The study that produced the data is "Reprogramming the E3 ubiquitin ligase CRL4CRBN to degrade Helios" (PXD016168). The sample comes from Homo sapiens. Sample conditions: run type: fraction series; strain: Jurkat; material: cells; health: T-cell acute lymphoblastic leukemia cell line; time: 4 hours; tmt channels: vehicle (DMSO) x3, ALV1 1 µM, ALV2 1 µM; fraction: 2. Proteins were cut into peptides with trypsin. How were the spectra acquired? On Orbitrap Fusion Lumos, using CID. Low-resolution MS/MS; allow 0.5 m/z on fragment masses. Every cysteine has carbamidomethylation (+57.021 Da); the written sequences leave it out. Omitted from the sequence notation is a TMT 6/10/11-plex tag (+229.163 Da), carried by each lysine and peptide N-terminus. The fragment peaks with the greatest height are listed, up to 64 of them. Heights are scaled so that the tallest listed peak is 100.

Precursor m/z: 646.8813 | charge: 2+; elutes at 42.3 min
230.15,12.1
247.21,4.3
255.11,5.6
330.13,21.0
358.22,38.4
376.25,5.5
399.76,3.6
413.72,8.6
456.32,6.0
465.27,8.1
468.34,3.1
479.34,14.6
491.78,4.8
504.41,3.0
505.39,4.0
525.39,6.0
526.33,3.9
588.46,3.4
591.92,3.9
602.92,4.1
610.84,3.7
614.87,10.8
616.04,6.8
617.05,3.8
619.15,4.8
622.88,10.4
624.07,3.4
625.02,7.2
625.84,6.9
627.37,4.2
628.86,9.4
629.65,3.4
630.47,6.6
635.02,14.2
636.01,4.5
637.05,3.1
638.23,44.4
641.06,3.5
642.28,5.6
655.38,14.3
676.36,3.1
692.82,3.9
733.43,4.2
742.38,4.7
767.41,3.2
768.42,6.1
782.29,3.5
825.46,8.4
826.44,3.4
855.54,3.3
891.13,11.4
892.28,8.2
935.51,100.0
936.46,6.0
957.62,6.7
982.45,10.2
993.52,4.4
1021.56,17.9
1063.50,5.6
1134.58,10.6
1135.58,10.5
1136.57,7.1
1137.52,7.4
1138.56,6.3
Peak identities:
* 255.11 = y2-NH3
* 330.13 = a1
* 358.22 = b1
* 525.39 = y5
* 526.33 = b3
* 627.37 = a4
* 655.38 = b4
* 767.41 = y7
* 768.42 = b5
* 825.46 = b6
* 826.44 = b6 isotope
* 935.51 = y9
* 936.46 = y9 isotope
* 1021.56 = b8
Suggested sequence: QPAELGPVPR (0.99)
Mods: only the fixed ones
Formula: C55[13C]4H98N15[15N]O16
Calculated monoisotopic mass: 1291.7451 Da
Backbone bonds with an ion: 6 of 9
Source protein: PIDD1 alternative open reading frame protein (PIDD1, C0HMD6)
Residues: 46-55
Observed mass: 1291.748 Da
Residues whose order the peaks leave open: P2-A3, P7-V8, P9-R10